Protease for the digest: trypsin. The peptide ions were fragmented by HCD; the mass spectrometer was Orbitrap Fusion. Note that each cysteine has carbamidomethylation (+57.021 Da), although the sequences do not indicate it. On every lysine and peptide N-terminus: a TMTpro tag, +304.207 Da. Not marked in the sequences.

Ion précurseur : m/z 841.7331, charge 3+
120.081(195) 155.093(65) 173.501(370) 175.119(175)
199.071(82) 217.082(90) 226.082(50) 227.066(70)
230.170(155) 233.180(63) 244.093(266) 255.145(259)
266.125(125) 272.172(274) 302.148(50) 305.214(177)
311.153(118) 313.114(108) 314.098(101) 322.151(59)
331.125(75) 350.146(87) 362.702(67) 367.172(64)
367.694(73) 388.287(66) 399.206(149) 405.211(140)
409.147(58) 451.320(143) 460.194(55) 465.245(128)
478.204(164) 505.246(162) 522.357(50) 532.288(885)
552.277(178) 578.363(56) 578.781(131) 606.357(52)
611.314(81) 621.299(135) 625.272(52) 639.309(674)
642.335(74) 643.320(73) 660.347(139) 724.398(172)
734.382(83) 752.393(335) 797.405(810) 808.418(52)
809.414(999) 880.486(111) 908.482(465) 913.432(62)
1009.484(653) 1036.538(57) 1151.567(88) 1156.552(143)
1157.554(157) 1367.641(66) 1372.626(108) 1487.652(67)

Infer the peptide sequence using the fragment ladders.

Precursor neutral mass is 2522.177 Da (m/z 841.7331, charge state 3+).

The y series goes from the C-terminus, and its starting value is water plus a proton (19.018):
y1 175.119: +156.101 = R
y2 272.172: +97.053 = P
y4 532.288: +260.116 = a gap (could be L/I + M(+15.99), or P + Y, in either order)
y5 660.347: +128.059 = Q
y6 797.405: +137.058 = H
y8 1009.484: +212.079 = a gap (could be D + P, in either order)
y9 1156.552: +147.068 = F
y11 1372.626: +216.074 = a gap (could be D + T, or E + S, in either order)
y12 1487.652: +115.026 = D
What is left from the last y ion to MH+: 1035.53 = a gap, not read here

The b series goes from the N-terminus, and its starting value is a proton (1.007):
b1 465.245: +464.238 = C(+57.02) with the terminal +304.21
b2 552.277: +87.032 = S
b3 639.309: +87.032 = S
b4 752.393: +113.084 = L/I
b5 809.414: +57.021 = G
b6 908.482: +99.068 = V
b7 1036.538: +128.056 = Q
b8 1151.567: +115.029 = D
b10 1367.641: +216.074 = a gap (could be D + T, or E + S, in either order)

These singly charged ions give only part of the sequence: CSSLGVQD[gap 216.074]F[gap 212.079]HQ[gap 260.116]PR. L is written for L/I.

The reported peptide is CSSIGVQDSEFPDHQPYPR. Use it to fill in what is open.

SE weighs 216.075, for the gap of 216.074.
PD weighs 212.080, for the gap of 212.079.
PY weighs 260.116, for the gap of 260.116.
The whole peptide comes to 2522.182 Da, against 2522.177 measured.

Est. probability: 99%
Ion assignments: {"120.081": "Imm-F", "175.119": "y1", "199.071": "internal-SE-H2O", "217.082": "internal-SE", "244.093": "internal-QD", "255.145": "y2-NH3", "266.125": "internal-HQ", "272.172": "y2", "305.214": "tag ion", "313.114": "internal-QDS-H2O", "331.125": "internal-QDS", "350.146": "internal-PDH", "399.206": "y6²⁺", "465.245": "b1", "478.204": "internal-PDHQ", "505.246": "y8²⁺", "532.288": "y4", "552.277": "b2", "578.781": "y9²⁺", "611.314": "a3", "621.299": "b3-H2O", "639.309": "b3", "643.320": "y5-NH3", "660.347": "y5", "724.398": "a4", "734.382": "b4-H2O", "752.393": "b4", "797.405": "y6", "809.414": "b5", "880.486": "a6", "908.482": "b6", "1009.484": "y8", "1036.538": "b7", "1151.567": "b8", "1156.552": "y9", "1157.554": "y9 isotope", "1367.641": "b10", "1372.626": "y11", "1487.652": "y12"}